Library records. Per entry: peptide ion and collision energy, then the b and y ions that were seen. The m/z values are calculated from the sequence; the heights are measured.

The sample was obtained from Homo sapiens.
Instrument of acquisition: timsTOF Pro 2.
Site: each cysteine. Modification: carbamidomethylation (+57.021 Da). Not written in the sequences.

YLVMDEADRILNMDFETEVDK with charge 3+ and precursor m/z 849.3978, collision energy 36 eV
277.15 [999] (b2)
376.22 [427] (b3)
490.25 [589] (y4)
507.26 [416] (b4)
591.30 [473] (y5)
603.79 [173] (b10 2+)
660.34 [519] (b11 2+)
717.36 [347] (b12 2+)
720.34 [318] (y6)
805.40 [294] (y13 2+)
822.37 [531] (b7)
867.41 [335] (y7)
898.43 [248] (y15 2+)
962.95 [543] (y16 2+)
982.44 [370] (y8)
1020.46 [473] (y17 2+)
1085.99 [364] (y18 2+)
1113.48 [266] (y9)
1135.52 [271] (y19 2+)
1143.03 [370] (b19 2+)
1192.06 [410] (y20 2+)
1227.52 [306] (y10)
1319.67 [196] (b11)
1340.60 [318] (y11)

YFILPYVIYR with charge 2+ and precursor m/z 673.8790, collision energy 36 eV
311.14 [999] (b2)
338.18 [841] (y2)
424.22 [568] (b3)
713.40 [442] (y5)
810.45 [736] (y6)
923.53 [536] (y7)
1036.62 [589] (y8)

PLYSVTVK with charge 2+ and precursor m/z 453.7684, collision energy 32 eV
211.14 [589] (b2)
246.18 [477] (y2)
347.23 [813] (y3)
374.21 [999] (b3)
446.30 [470] (y4)
461.24 [306] (b4)
533.33 [529] (y5)
696.39 [268] (y6)
809.48 [872] (y7)

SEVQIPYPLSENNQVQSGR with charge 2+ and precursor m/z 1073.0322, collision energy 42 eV
444.21 [877] (b4)
557.29 [256] (b5)
788.40 [414] (y7)
817.41 [999] (b7)
902.44 [451] (y8)
1118.52 [426] (y10)

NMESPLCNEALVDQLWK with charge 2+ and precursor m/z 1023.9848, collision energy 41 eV
246.09 [335] (b2)
333.19 [999] (y2)
375.13 [225] (b3)
462.17 [358] (b4)
574.33 [325] (y4)
672.30 [197] (b6)
689.36 [238] (y5)
832.33 [220] (b7)
901.51 [472] (y7)
972.55 [266] (y8)
1075.42 [197] (b9)
1101.59 [151] (y9)
1146.46 [179] (b10)
1215.64 [215] (y10)
1358.61 [188] (b12)
1375.67 [160] (y11)

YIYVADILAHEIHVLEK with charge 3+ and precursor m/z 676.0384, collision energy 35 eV
277.15 [331] (b2)
389.24 [526] (y3)
440.22 [277] (b3)
488.31 [432] (y4)
594.84 [742] (y10 2+)
625.37 [135] (y5)
651.38 [513] (y11 2+)
701.37 [452] (b12 2+)
708.90 [526] (y12 2+)
725.35 [459] (b6)
738.45 [378] (y6)
744.41 [783] (y13 2+)
793.95 [999] (y14 2+)
867.49 [351] (y7)
875.48 [587] (y15 2+)
875.98 [479] (b15 2+)
932.02 [122] (y16 2+)
1004.55 [364] (y8)
1075.59 [459] (y9)
1188.67 [67] (y10)
1301.76 [67] (y11)

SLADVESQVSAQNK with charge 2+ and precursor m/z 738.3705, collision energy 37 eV
261.16 [547] (y2)
387.19 [999] (b4)
389.21 [961] (y3)
460.25 [631] (y4)
486.26 [575] (b5)
547.28 [254] (y5)
615.30 [584] (b6)
646.35 [923] (y6)
702.33 [104] (b7)
774.41 [339] (y7)
861.44 [905] (y8)
929.46 [528] (b9)
990.49 [971] (y9)
1016.49 [396] (b10)
1089.55 [481] (y10)
1204.58 [236] (y11)
1275.62 [424] (y12)
1329.63 [622] (b13)

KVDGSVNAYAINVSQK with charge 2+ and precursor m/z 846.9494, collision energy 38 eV
362.20 [999] (y3)
461.27 [163] (y4)
487.25 [633] (b5)
575.31 [72] (y5)
586.32 [268] (b6)
688.40 [59] (y6)
700.36 [85] (b7)
759.44 [170] (y7)
771.40 [307] (b8)
1005.50 [255] (b10)
1206.65 [118] (y11)
1232.63 [235] (b12)
1331.70 [274] (b13)

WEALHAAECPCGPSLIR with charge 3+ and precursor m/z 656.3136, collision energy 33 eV
288.20 [547] (y2)
293.19 [829] (y5 2+)
316.13 [478] (b2)
387.17 [446] (b3)
401.29 [270] (y3)
450.24 [591] (y8 2+)
454.72 [691] (b8 2+)
488.32 [572] (y4)
500.25 [57] (b4)
530.26 [559] (y9 2+)
534.73 [616] (b9 2+)
585.37 [949] (y5)
637.31 [195] (b5)
642.39 [999] (y6)
708.35 [597] (b6)
734.35 [471] (y13 2+)
779.38 [333] (b7)
790.89 [521] (y14 2+)
802.42 [685] (y7)
826.41 [459] (y15 2+)
899.48 [471] (y8)
908.43 [251] (b8)
1059.51 [346] (y9)
1068.46 [126] (b9)
1188.55 [314] (y10)
1259.59 [339] (y11)
1325.54 [226] (b11)
1330.62 [207] (y12)